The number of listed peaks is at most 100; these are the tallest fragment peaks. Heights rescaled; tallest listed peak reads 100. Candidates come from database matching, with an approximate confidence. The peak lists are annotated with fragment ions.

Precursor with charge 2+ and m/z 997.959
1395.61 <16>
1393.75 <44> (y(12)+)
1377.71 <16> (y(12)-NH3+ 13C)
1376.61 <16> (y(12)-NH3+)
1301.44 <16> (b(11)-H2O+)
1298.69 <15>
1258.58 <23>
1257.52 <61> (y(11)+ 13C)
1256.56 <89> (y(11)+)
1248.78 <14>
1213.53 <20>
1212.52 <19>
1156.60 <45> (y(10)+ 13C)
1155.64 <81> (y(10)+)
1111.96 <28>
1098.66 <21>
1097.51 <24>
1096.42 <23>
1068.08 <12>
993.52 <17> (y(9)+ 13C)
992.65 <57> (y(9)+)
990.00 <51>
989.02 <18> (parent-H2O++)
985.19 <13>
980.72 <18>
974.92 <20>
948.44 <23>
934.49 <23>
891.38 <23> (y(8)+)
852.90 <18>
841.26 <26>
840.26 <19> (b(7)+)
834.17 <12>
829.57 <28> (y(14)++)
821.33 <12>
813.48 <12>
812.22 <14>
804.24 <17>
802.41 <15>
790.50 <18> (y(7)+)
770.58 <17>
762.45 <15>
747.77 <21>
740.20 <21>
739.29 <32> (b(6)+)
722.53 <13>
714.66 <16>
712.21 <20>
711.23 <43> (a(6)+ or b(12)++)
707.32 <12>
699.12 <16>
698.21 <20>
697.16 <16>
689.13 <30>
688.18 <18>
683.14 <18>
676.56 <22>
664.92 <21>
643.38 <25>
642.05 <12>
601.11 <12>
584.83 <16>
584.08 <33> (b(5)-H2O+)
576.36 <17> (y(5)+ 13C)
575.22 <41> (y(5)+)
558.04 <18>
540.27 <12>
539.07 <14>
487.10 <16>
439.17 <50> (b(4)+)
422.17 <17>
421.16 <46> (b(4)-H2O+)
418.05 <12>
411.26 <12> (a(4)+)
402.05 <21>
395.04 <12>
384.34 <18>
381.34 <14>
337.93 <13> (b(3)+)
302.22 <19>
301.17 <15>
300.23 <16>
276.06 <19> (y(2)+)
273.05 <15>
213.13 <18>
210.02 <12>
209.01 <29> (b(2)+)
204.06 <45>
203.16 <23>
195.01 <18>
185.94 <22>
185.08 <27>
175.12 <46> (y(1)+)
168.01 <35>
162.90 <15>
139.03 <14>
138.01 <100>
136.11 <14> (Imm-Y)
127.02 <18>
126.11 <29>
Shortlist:
1) [Gln->pyro-Glu]-QPETYHTYTTNTPTTTR (99%)
Share of listed intensity explained: 39%
From protein: Host cell factor 1 (Hcfc1, Q61191)
Residues: 1232-1248
Protein's organism: Mus musculus
Observed mass: 1993.903 Da

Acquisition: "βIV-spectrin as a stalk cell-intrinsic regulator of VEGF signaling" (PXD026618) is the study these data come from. The origin of the sample is Mus musculus. Conditions of this sample: material: endothelial cells. Spectra from Orbitrap Fusion Lumos. The fragment scans are low resolution (about ±0.5 m/z).